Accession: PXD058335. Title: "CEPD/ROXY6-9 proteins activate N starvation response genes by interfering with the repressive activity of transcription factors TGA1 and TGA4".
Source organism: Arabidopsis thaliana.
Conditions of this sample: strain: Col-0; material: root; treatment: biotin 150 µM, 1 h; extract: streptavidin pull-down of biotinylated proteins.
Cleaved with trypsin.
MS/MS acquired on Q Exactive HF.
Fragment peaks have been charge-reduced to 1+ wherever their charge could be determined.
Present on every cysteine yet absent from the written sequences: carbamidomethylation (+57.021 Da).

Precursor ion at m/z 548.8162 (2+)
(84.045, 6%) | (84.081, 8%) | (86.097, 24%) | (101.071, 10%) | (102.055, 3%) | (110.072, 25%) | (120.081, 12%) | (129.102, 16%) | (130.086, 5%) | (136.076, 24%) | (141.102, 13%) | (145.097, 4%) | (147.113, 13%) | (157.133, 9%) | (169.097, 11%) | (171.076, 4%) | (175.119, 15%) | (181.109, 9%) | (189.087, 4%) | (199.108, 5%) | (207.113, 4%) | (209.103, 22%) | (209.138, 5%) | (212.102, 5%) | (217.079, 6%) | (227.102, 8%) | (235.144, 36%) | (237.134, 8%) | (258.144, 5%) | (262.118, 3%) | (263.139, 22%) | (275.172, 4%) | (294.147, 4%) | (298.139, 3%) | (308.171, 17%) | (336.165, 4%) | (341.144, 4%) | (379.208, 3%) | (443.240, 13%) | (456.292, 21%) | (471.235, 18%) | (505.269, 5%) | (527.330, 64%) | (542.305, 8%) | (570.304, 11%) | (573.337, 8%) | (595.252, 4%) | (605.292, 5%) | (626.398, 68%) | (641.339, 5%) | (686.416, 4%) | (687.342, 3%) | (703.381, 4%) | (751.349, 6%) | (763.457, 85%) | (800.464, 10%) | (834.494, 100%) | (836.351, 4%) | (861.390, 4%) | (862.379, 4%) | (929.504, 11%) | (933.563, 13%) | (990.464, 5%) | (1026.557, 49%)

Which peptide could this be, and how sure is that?
YVAHVAPLAR (99%)

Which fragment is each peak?
  175.119 y1
  456.292 y4
  527.330 y5
  626.398 y6
  763.457 y7
  834.494 y8
  933.563 y9
  263.139 b2
  471.235 b4
  570.304 b5
  641.339 b6
  235.144 a2
  443.240 a4
  542.305 a5
  141.102 AP-CO internal
  169.097 AP internal
  181.109 AH-CO internal
  209.103 AH internal
  209.138 HV-CO internal
  237.134 HV internal
  308.171 VAH internal
  379.208 AHVA internal
  86.097 Imm-L/I
  110.072 Imm-H
  136.076 Imm-Y

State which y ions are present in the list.
y1, y4, y5, y6, y7, y8 and y9.

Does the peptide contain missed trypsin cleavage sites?
None present.

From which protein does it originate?
RNA polymerase II C-terminal domain phosphatase-like 2 (CPL2, Q5YDB5), residues 724 to 733 (not unique: other genes encoding it, 2).

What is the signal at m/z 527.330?
m/z 527.330 is identified as y5, representing the last 5 residues (APLAR), charge 1+.